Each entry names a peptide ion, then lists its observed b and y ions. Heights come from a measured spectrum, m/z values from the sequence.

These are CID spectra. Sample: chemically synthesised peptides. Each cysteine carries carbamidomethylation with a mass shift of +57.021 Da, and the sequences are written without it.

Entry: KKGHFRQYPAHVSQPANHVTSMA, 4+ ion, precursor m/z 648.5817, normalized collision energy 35
* [200.12,1%] "b5+++"
* [221.10,6%] "y2"
* [226.14,3%] "b4++"
* [252.15,1%] "b6+++"
* [257.20,2%] "b2"
* [294.84,1%] "b7+++"
* [299.68,1%] "b5++"
* [308.13,3%] "y3"
* [314.22,1%] "b3"
* [323.15,2%] "y6++"
* [349.19,1%] "b8+++"
* [377.73,2%] "b6++"
* [380.18,1%] "y7++"
* [381.55,1%] "b9+++"
* [409.18,6%] "y4"
* [415.69,1%] "y8++"
* [441.76,13%] "b7++"
* [450.91,27%] "b11+++"
* [451.28,27%] "b4"
* [460.22,1%] "y13+++"
* [464.22,12%] "y9++"
* [483.90,33%] "y14+++"
* [483.93,33%] "b12+++"
* [508.24,5%] "y5"
* [512.94,36%] "b13+++"
* [516.25,2%] "y15+++"
* [523.29,5%] "b8++"
* [528.25,4%] "y10++"
* [555.63,84%] "b14+++"
* [570.61,10%] "y16+++"
* [571.77,43%] "y11++"
* [571.81,43%] "b9++"
* [598.35,7%] "b5"
* [607.33,37%] "b10++"
* [613.29,45%] "y17+++"
* [621.30,12%] "y12++"
* [665.33,2%] "y18+++"
* [675.86,54%] "b11++"
* [689.83,18%] "y13++"
* [695.36,52%] "b18+++"
* [714.35,3%] "y19+++"
* [725.35,17%] "y14++"
* [725.40,17%] "b12++"
* [728.38,43%] "b19+++"
* [754.45,6%] "b6"
* [759.35,16%] "y7"
* [762.07,46%] "b20+++"
* [768.91,17%] "b13++"
* [773.88,5%] "y15++"
* [830.38,6%] "y8"
* [832.94,41%] "b14++"
* [834.76,100%] "b22+++"
* [855.41,12%] "y16++"
* [881.47,1%] "b15++"
* [882.51,3%] "b7"
* [916.99,3%] "b16++"
* [919.44,5%] "y17++"
* [927.44,56%] "y9"
* [997.49,1%] "y18++"
* [1042.54,5%] "b18++"
* [1045.57,2%] "b8"
* [1055.49,3%] "y10"
* [1139.55,1%] "y20++"
* [1142.53,10%] "y11"
* [1142.60,10%] "b20++"
* [1142.62,10%] "b9"
* [1213.66,1%] "b10"
* [1241.59,1%] "y12"
* [1378.65,1%] "y13"
* [1449.69,1%] "y14"
* [1449.79,1%] "b12"

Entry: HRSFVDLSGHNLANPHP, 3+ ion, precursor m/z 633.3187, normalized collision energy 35
* [253.13,4%] "y2"
* [268.13,1%] "y5++"
* [294.17,3%] "b2"
* [314.17,1%] "b5++"
* [350.18,8%] "y3"
* [381.20,2%] "b3"
* [428.23,4%] "b7++"
* [450.23,5%] "y8++"
* [464.23,5%] "y4"
* [471.74,8%] "b8++"
* [478.74,3%] "y9++"
* [500.25,8%] "b9++"
* [522.25,5%] "y10++"
* [528.27,6%] "b4"
* [535.26,7%] "y5"
* [568.78,24%] "b10++"
* [578.80,32%] "y11++"
* [625.80,6%] "b11++"
* [648.35,6%] "y6"
* [682.35,8%] "b12++"
* [685.84,2%] "y13++"
* [717.87,18%] "b13++"
* [742.36,21%] "b6"
* [759.38,3%] "y14++"
* [762.39,11%] "y7"
* [774.89,100%] "b14++"
* [823.41,34%] "b15++"
* [855.45,5%] "b7"
* [891.94,47%] "b16++"
* [899.45,3%] "y8"
* [942.48,2%] "b8"
* [956.47,1%] "y9"
* [999.50,5%] "b9"
* [1043.50,1%] "y10"
* [1136.56,1%] "b10"
* [1434.72,1%] "b13"

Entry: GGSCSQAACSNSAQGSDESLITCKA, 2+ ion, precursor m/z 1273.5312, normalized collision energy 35
* [378.18,6%] "y3"
* [449.14,1%] "b5"
* [479.23,49%] "y4"
* [577.20,4%] "b6"
* [592.31,28%] "y5"
* [648.24,5%] "b7"
* [654.81,1%] "y12++"
* [690.33,1%] "y13++"
* [705.40,12%] "y6"
* [719.28,11%] "b8"
* [792.43,22%] "y7"
* [834.38,1%] "y16++"
* [879.31,9%] "b9"
* [914.40,1%] "y17++"
* [921.47,27%] "y8"
* [966.34,6%] "b10"
* [985.43,1%] "y19++"
* [1036.50,21%] "y9"
* [1049.46,8%] "y20++"
* [1080.38,9%] "b11"
* [1092.98,7%] "y21++"
* [1123.53,17%] "y10"
* [1167.42,9%] "b12"
* [1180.55,100%] "y11"
* [1216.51,4%] "y23++"
* [1229.01,2%] "b24++"
* [1238.45,17%] "b13"
* [1308.61,16%] "y12"
* [1366.51,23%] "b14"
* [1379.65,31%] "y13"
* [1423.53,4%] "b15"
* [1466.68,39%] "y14"
* [1510.56,5%] "b16"
* [1580.72,20%] "y15"
* [1625.59,19%] "b17"
* [1667.75,37%] "y16"
* [1754.63,11%] "b18"
* [1827.78,46%] "y17"
* [1898.82,28%] "y18"
* [1954.75,16%] "b20"
* [1969.86,20%] "y19"

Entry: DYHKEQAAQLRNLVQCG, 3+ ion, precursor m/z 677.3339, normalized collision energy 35
* [236.07,9%] "y2"
* [279.10,1%] "b2"
* [337.15,1%] "b5++"
* [364.13,6%] "y3"
* [401.18,1%] "b6++"
* [416.16,1%] "b3"
* [463.20,4%] "y4"
* [472.22,2%] "b8++"
* [480.26,1%] "y8++"
* [536.25,2%] "b9++"
* [544.25,1%] "b4"
* [544.29,1%] "y9++"
* [576.28,1%] "y5"
* [615.32,1%] "y11++"
* [670.84,2%] "b11++"
* [690.32,1%] "y6"
* [727.86,3%] "b12++"
* [784.40,14%] "b13++"
* [801.35,1%] "b6"
* [807.92,1%] "y14++"
* [833.94,83%] "b14++"
* [846.43,2%] "y7"
* [872.39,1%] "b7"
* [876.45,1%] "y15++"
* [897.97,100%] "b15++"
* [943.43,1%] "b8"
* [959.51,1%] "y8"
* [1071.49,1%] "b9"
* [1087.57,1%] "y9"
* [1158.60,1%] "y10"
* [1229.64,1%] "y11"
* [1357.70,1%] "y12"

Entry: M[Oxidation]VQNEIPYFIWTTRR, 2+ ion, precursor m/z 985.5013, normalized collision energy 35
* [331.22,3%] "y2"
* [375.17,13%] "b3"
* [432.27,2%] "y3"
* [489.21,9%] "b4"
* [533.32,14%] "y4"
* [571.81,6%] "y8++"
* [618.26,67%] "b5"
* [620.34,44%] "y9++"
* [719.39,26%] "y5"
* [731.34,33%] "b6"
* [741.40,36%] "y11++"
* [798.42,30%] "y12++"
* [828.39,4%] "b7"
* [832.48,23%] "y6"
* [898.45,9%] "b14++"
* [911.98,53%] "y14++"
* [979.55,2%] "y7"
* [991.46,1%] "b8"
* [1138.52,7%] "b9"
* [1142.61,7%] "y8"
* [1239.66,100%] "y9"
* [1251.61,13%] "b10"
* [1352.75,47%] "y10"
* [1437.69,4%] "b11"
* [1481.79,1%] "y11"
* [1538.73,2%] "b12"
* [1595.83,4%] "y12"
* [1723.89,1%] "y13"
* [1795.88,32%] "b14"

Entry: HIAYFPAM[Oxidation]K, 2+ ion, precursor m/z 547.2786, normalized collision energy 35
* [243.13,1%] "b4++"
* [251.15,48%] "b2"
* [294.15,2%] "y2"
* [305.16,2%] "y5++"
* [322.19,4%] "b3"
* [365.19,3%] "y3"
* [365.19,3%] "b6++"
* [386.69,1%] "y6++"
* [400.71,2%] "b7++"
* [422.21,1%] "y7++"
* [462.24,14%] "y4"
* [474.23,1%] "b8++"
* [478.75,1%] "y8++"
* [485.25,6%] "b4"
* [609.31,8%] "y5"
* [632.32,10%] "b5"
* [729.37,1%] "b6"
* [772.37,16%] "y6"
* [800.41,5%] "b7"
* [843.41,100%] "y7"
* [947.44,3%] "b8"
* [956.49,11%] "y8"